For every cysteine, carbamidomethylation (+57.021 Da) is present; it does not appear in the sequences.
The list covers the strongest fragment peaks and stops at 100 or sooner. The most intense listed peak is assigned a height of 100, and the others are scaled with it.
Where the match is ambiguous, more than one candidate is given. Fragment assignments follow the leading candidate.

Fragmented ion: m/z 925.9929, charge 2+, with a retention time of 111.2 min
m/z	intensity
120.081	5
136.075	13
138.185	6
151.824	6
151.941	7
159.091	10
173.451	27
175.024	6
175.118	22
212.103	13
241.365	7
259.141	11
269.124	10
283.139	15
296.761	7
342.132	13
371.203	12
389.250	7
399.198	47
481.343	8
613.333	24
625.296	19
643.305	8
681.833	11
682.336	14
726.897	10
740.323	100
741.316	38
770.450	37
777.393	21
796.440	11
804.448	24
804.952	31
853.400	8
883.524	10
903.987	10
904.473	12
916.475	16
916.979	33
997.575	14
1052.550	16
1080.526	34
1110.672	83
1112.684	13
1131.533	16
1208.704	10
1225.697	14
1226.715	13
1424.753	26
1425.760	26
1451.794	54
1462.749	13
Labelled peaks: 175.12 -> y(1), 389.25 -> y(3), 770.45 -> y(7), 883.52 -> y(8), 997.58 -> y(9), 1110.67 -> y(10), 1225.70 -> y(11), 1451.79 -> y(13), 804.45 -> y(14)^2+, 741.32 -> b(6), 682.34 -> b(12)^2+, 1462.75 -> b(13), 259.14 -> y(2)-NH3, 916.98 -> parent-H2O^2+, 283.14 -> PNA internal, 342.13 -> PED internal, 804.95 -> y(14)^2+ 13C
Assignment: [Carbamyl]-AERPEDLNLPNAVITR (high, 85%)
Calculated mass: 1849.9646 Da | Error: +3.6 ppm | Bonds covered: 10 of 15 | From protein: DNA polymerase epsilon subunit 3 (POLE3, Q9NRF9) | Protein positions: 2-17 | Measured neutral mass: 1849.971 Da | Order not fixed by the main ion series: A1-E2, P4-E5, P10-A12, I14-T15

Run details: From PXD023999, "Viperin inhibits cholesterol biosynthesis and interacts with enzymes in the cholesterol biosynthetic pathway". The biological source of the sample is Homo sapiens. Experimental condition: strain: HEK293T; material: cells; genotype: 3x-FLAG empty vector; treatment: anti-FLAG pull-down; extract: anti-FLAG immunoprecipitation. Enzymatic digestion was performed using trypsin. Tandem mass spectra were obtained on Orbitrap Fusion by means of HCD fragmentation.